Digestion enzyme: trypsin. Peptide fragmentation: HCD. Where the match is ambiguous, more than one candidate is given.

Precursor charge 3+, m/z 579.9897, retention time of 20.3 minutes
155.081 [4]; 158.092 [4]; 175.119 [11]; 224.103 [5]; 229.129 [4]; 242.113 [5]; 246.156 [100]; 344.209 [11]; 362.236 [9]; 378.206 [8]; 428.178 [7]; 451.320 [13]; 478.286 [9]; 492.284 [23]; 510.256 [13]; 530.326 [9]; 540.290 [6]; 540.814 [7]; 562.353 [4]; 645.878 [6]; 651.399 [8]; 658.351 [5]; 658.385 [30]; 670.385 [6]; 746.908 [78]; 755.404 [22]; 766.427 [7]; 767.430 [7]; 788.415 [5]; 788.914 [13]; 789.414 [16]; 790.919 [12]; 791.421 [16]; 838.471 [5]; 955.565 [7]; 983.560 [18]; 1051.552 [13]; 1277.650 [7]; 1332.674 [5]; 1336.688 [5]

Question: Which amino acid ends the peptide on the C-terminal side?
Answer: Arginine, i.e. R.

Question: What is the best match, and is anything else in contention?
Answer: [TMTpro]-RPEPAQPPISDAR (0.99)

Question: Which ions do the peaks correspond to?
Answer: [(158.092, "y1-NH3"), (175.119, "y1"), (229.129, "y2-NH3"), (246.156, "y2"), (344.209, "b3^2+"), (378.206, "y7^2+"), (492.284, "b6^2+"), (510.256, "PPISD internal"), (540.814, "b7^2+"), (645.878, "b9^2+"), (658.351, "y6"), (670.385, "b3-NH3"), (746.908, "b11^2+"), (755.404, "y7"), (767.430, "b4-NH3"), (838.471, "b5-NH3"), (955.565, "a6"), (983.560, "b6"), (1051.552, "y10"), (1277.650, "y12")]

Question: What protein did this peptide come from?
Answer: Actin-binding protein WASF3 (Wasf3, Q8VHI6), residues 428 to 440.

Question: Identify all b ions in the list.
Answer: b3, b6, b7, b9 and b11.

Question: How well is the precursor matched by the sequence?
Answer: Computed m/z 579.9904, giving -1.2 ppm error.